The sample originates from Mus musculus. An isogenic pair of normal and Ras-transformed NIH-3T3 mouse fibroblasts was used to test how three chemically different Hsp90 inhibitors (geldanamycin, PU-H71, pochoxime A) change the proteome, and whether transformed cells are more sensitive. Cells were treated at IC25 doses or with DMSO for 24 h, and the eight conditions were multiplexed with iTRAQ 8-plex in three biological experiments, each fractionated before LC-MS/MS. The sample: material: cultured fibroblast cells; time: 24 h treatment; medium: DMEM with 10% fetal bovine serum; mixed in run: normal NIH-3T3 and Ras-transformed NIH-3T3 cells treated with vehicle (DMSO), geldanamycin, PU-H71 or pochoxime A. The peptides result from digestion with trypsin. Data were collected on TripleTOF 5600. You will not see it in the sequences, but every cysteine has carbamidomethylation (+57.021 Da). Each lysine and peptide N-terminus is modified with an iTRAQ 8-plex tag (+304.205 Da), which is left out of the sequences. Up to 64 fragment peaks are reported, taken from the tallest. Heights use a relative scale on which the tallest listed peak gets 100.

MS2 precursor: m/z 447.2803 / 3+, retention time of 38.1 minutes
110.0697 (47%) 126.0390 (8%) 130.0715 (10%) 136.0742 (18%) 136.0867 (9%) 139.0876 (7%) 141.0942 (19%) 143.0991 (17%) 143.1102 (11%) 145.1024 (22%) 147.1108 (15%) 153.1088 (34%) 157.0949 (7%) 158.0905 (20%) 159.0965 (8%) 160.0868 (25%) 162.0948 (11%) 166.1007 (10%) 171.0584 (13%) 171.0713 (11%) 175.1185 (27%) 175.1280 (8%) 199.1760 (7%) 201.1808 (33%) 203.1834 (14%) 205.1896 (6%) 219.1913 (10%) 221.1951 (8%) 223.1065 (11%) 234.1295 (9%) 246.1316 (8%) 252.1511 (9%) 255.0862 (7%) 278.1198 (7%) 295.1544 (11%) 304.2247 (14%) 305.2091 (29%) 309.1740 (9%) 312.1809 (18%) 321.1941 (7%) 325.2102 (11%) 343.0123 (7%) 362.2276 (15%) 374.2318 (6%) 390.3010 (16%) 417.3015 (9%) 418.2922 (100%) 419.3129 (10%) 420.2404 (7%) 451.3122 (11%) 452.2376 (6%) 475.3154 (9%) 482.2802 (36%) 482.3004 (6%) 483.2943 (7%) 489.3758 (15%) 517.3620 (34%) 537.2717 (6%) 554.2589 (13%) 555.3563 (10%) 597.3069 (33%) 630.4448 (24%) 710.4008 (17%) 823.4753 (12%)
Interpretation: LVLLDGIHR [firm]
PTMs: only the fixed ones; Formula: C54[13C]7H106N17[15N]O15; Calculated monoisotopic mass: 1338.8290 Da; Precursor mass error: -7.4 ppm; Share of listed intensity explained: 41%; Protein: von Willebrand factor A domain-containing protein 8 (Vwa8, Q8CC88); Residues: 509-517; Taxon: Mus musculus; Precursor neutral mass: 1338.819 Da; Stretches of unproven order: G6-I7
Marked peaks:
mz,ion
110.0697,immonium H
158.0905,y1-NH3+
175.1185,y1+
295.1544,y2-NH3+
305.2091,whole tag
312.1809,y2+
390.3010,a1+
418.2922,b1+
482.2802,y4+
517.3620,b2+
597.3069,y5+
630.4448,b3+
823.4753,y7+